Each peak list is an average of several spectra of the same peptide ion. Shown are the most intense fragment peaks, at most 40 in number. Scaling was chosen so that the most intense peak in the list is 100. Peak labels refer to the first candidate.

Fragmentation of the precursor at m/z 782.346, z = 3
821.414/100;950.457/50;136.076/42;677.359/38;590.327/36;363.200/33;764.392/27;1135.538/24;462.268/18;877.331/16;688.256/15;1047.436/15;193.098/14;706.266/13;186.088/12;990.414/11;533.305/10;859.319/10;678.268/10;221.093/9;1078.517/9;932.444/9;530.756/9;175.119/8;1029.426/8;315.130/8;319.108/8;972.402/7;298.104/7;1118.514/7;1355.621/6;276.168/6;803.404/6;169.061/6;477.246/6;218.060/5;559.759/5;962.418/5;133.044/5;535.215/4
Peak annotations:
- 175.119: y1 +R
- 276.168: y2 +T
- 363.200: y3 +S
- 462.268: y4 +V
- 533.305: y5 +A
- 590.327: y6 +G
- 677.359: y7 +S
- 764.392: y8 +S
- 821.414: y9 +G
- 950.457: y10 +E
- 1078.517: y11 +Q
- 1135.538: y12 +G
- 1355.621: y14 +GY
- 218.060: b2 +C[+57.0215]G
- 319.108: b3 +T
- 706.266: b7
- 877.331: b10 +GGG
- 990.414: b11 +I
- 1047.436: b12 +G
- 803.404: y9-H2O
- 932.444: y10-H2O
- 530.756: y11-H2O^2
- 1118.514: y12-NH3
- 559.759: y12-NH3^2
- 688.256: b7-H2O
- 859.319: b10-H2O
- 972.402: b11-H2O
- 1029.426: b12-H2O
- 133.044: a1
- 678.268: a7
- 962.418: a11
- 186.088: internal-GQ
- 193.098: internal-GY-CO
- 221.093: internal-GY
- 315.130: internal-GQE
- 136.076: imm(Y)
First choice: C[+57.0215]GTGC[+57.0215]GIGGGIGYGQEGSSGAVSTR, 99%
PTMs: carbamidomethylation on C1 and carbamidomethylation on C5
Matched intensity: 96%
Backbone bonds with an ion: 18 of 24

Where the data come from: The sample material stems from Homo sapiens. Fragmentation technique: HCD.